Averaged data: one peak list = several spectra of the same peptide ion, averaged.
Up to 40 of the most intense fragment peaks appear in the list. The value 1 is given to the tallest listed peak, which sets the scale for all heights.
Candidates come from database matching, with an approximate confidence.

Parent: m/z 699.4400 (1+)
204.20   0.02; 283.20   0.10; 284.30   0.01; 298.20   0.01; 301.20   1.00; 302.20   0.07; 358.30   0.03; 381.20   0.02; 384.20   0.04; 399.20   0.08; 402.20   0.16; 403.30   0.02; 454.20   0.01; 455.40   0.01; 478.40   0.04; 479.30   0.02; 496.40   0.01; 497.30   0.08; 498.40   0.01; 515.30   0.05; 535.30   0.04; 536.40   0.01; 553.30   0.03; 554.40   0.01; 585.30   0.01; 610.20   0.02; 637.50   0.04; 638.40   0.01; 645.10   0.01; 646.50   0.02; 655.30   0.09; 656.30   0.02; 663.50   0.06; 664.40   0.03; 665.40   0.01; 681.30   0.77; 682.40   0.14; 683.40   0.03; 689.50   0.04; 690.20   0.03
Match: ALLTPGK
Conf.: very strong, 99%
Formula: C32H58N8O9
Calculated mass: 698.4327 Da
Bond coverage: 3 of 6
Order not fixed by the main ion series: A1-L2, P5-K7
Peak annotations:
| m/z | ion |
|---|---|
| 301.20 | y3 +PGK |
| 402.20 | y4 +T |
| 515.30 | y5 +L |
| 283.20 | y3-H2O |
| 381.20 | b4-H2O |
| 535.30 | b6-H2O |
| 681.30 | precursor-H2O |
| 403.30 | y4 isotope |
| 536.40 | b6-H2O isotope |

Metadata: Material from Escherichia coli was analysed. Tandem mass spectra were obtained by CID. Fragment tolerance: 0.5 m/z.